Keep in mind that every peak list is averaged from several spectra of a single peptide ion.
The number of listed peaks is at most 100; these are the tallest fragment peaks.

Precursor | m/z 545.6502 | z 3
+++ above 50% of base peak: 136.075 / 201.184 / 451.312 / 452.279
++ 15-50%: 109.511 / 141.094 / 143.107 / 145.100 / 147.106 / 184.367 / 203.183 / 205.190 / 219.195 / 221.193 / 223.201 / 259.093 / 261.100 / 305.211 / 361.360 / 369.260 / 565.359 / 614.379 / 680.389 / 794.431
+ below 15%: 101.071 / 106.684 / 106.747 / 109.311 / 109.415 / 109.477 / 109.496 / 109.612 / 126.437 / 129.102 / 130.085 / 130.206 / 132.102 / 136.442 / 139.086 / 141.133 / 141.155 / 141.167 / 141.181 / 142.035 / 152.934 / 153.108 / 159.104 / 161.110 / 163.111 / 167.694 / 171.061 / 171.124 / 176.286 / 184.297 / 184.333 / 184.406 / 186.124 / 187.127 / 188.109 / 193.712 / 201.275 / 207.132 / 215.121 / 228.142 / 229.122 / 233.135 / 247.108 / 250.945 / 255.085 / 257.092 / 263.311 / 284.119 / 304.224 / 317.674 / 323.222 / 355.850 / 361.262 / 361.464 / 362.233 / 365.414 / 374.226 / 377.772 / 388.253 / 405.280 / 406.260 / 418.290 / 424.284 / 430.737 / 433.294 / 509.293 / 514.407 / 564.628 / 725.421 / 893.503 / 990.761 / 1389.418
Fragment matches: 451.31 [y1]; 614.38 [y2]; 452.28 [b1]; 565.36 [b2]; 680.39 [b3]; 794.43 [b4]; 893.50 [b5]; 424.28 [a1]; 101.07 [immonium Q]; 136.08 [immonium Y]; 305.21 [cleaved tag]
First choice: [+304.2054]-FLDNVQYK[+304.2054]
Estimated confidence: very strong, 99%
PTMs: an iTRAQ 8-plex tag on the N-terminus and an iTRAQ 8-plex tag on K8; Formula: C62[13C]14H119N17[15N]2O20; Calculated mass: 1633.9289 Da; Matched intensity: 28%

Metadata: The sample was obtained from Arabidopsis thaliana. Fragmented by HCD.